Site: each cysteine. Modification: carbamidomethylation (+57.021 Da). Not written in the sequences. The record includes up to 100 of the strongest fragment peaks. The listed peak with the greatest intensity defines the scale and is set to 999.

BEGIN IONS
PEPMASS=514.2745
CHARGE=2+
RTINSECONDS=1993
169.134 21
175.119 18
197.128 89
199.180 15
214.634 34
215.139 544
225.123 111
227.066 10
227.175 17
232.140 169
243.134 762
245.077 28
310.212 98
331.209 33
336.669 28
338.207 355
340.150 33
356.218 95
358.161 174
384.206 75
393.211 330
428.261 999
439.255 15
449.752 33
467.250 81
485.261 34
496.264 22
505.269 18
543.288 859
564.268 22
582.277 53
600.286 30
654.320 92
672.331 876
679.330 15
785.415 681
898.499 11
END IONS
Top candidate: ELLEDPVGR [very strong]
Formula: C44H74N12O16 | Theoretical neutral mass: 1026.5346 Da | Mass error: -0.1 ppm | Explained intensity: 98% | Cleavages seen: 8 of 8 | Neutral mass: 1026.534 Da | Residues whose order the peaks leave open: none
Assigned peaks: 169.134 is internal-PV-CO; 175.119 is y1+; 197.128 is internal-PV; 199.180 is internal-LL-CO; 214.634 is y4++; 215.139 is a2+; 225.123 is b2-H2O+; 227.066 is internal-ED-H2O; 227.175 is internal-LL; 232.140 is y2+; 243.134 is b2+; 245.077 is internal-ED; 331.209 is y3+; 336.669 is y6++; 338.207 is b3-H2O+; 340.150 is internal-LED-H2O; 356.218 is b3+; 358.161 is internal-LED; 384.206 is y7-H2O++; 393.211 is y7++; 428.261 is y4+; 449.752 is y8++; 467.250 is b4-H2O+; 485.261 is b4+; 505.269 is precursor-H2O++; 543.288 is y5+; 582.277 is b5-H2O+; 600.286 is b5+; 654.320 is y6-H2O+; 672.331 is y6+; 679.330 is b6-H2O+; 785.415 is y7+; 898.499 is y8+

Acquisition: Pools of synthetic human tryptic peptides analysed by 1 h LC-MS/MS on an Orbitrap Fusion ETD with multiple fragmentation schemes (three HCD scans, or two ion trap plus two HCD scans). Experimental condition: run type: standard. Precursors were fragmented using HCD. No biological sample was used; the peptides were synthesised.